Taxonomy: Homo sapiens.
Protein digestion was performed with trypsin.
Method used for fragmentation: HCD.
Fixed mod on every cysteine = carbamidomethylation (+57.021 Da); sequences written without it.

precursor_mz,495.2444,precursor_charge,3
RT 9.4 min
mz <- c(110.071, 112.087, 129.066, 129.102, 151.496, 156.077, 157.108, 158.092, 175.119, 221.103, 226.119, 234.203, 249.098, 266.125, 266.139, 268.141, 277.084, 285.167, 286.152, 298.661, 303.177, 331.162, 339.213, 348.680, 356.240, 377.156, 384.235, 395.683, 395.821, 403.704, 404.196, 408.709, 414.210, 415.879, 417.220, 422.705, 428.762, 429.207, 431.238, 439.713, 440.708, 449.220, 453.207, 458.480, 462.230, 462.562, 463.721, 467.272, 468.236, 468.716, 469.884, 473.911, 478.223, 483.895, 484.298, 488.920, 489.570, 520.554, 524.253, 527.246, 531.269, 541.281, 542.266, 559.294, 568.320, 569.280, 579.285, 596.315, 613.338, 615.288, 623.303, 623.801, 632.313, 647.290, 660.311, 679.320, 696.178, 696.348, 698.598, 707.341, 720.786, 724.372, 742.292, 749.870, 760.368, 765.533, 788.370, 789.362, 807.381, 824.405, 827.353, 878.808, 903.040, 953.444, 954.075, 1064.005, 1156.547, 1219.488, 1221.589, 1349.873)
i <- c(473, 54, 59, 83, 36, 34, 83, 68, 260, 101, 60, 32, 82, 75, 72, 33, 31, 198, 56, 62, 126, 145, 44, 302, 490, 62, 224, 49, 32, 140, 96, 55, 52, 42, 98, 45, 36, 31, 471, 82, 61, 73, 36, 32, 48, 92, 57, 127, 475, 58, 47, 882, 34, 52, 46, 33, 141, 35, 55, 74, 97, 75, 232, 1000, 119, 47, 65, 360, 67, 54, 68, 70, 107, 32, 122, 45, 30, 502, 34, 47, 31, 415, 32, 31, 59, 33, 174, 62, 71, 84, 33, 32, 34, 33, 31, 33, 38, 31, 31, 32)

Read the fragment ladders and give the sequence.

With m/z 495.2444 and charge 3+, the precursor has a neutral mass of 1482.711 Da.

From a start of water plus a proton (19.018), the y ions read from the C-terminal end:
y1 175.119: +156.101 = R
y2 303.177: +128.058 = Q
y3 431.238: +128.061 = Q
y4 559.294: +128.056 = Q
y5 696.348: +137.054 = H
y6 824.405: +128.057 = Q
y7 953.444: +129.039 = E
From the last y ion to the whole peptide (MH+): 530.27 = residues left unassigned

The b ions, taken from the N-terminus, build up from a proton (1.007):
b2 285.167: +284.160 = tentatively Q + R, order unknown
b3 384.235: +99.068 = V
b4 531.269: +147.034 = M(+15.99)
b5 660.311: +129.042 = E
b6 788.370: +128.059 = Q

Putting the steps together: [284.160 Da]VM[Oxidation]EQHQQQR. This is not a full sequence.

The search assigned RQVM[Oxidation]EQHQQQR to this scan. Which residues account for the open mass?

284.160 Da is RQ, whose residues add up to 284.160.
Total: 1482.711 Da calculated, 1482.711 Da from the precursor.

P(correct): 99%
Peak annotations:
  559.294 y4
  473.911 precursor-CH4SO³⁺
  696.348 y5
  356.240 a3
  110.071 immonium H
  431.238 y3
  724.372 b6-CH4SO
  596.315 b5-CH4SO
  348.680 y5²⁺
  175.119 y1
  542.266 y4-NH3
  384.235 b3
  285.167 b2
  788.370 b6
  489.570 precursor-NH3³⁺
  467.272 b4-CH4SO
  303.177 y2
  660.311 b5
  632.313 a5
  531.269 b4
  404.196 y6-NH3²⁺
  824.405 y6
  157.108 y1-H2O
  266.125 QH internal
  541.281 y4-H2O
  527.246 b8²⁺
  266.139 b4²⁺
  807.381 y6-NH3
  158.092 y1-NH3
  468.716 y7-NH3²⁺
  286.152 y2-NH3
  112.087 immonium R-NH3
  414.210 y3-NH3
  679.320 y5-NH3
  953.444 y7
  268.141 b2-NH3
  277.084 M[Oxidation]E internal